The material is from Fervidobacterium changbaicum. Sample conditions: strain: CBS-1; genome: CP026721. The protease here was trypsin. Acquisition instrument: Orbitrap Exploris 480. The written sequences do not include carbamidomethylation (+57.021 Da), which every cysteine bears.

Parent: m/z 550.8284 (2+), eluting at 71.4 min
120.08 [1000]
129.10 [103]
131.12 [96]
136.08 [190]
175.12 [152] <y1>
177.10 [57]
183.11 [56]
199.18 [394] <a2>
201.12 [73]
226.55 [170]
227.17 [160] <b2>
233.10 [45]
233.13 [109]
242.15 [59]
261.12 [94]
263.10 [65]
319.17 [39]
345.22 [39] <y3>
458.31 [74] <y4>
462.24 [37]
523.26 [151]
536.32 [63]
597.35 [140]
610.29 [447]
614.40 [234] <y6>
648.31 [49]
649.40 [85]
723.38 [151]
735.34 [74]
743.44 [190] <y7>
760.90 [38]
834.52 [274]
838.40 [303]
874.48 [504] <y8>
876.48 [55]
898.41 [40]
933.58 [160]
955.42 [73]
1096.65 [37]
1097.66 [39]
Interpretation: LIMEGVIAVR
Reliability: very strong, 99%
Elemental formula: C49H89N13O13S | Precursor mass error: -0.1 ppm | Cleavages seen: 6 of 9 | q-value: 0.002 | Protein match: Dihydrolipoyl dehydrogenase (lpdA, A0ABX5QR84) | Location: 410-419 | Protein's organism: Fervidobacterium changbaicum | Cleavage: one end was not made by the enzyme | Order not shown by the fragments: G5-V6, A8-V9